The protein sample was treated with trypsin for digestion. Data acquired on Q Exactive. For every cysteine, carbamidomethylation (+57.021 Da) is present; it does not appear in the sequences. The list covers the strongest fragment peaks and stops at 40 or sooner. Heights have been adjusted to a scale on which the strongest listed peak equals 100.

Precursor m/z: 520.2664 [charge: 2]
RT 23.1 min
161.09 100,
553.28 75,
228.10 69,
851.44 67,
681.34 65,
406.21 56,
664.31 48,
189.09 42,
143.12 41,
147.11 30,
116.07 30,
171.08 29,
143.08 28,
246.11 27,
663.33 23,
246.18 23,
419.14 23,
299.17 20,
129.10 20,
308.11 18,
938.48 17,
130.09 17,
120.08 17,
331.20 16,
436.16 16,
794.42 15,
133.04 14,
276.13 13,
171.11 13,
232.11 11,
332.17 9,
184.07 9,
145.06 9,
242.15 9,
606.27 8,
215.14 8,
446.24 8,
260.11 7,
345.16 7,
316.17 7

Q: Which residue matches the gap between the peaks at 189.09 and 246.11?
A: Between the peaks lies a gap of 57.02, matching glycine (G), for which the residue mass is 57.02.

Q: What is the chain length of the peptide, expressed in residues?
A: Number of residues: 9.

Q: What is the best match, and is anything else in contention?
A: TSGIQFCVK
Certainty: 0.99

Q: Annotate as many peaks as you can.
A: immonium F (120.08), y1-18 (129.10), y1-17 (130.09), immonium C(cam) (133.04), internal-GI-28 (143.12), internal-SG (145.06), y1 (147.11), a2 (161.09), b2-18 (171.08), internal-GI (171.11), b2 (189.09), b3-18 (228.10), internal-CV-28 (232.11), internal-IQ (242.15), b3 (246.11), y2 (246.18), internal-CV (260.11), internal-QF (276.13), internal-GIQ (299.17), internal-FC (308.11), y3 (406.21), internal-QFC (436.16), internal-GIQF (446.24), y4 (553.28), y5-17 (664.31), y5 (681.34), y6 (794.42), y7 (851.44), y8 (938.48)

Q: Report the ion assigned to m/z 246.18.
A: The peak at m/z 246.18 is the ion y2, which here means the last 2 residues (VK), charge 1+.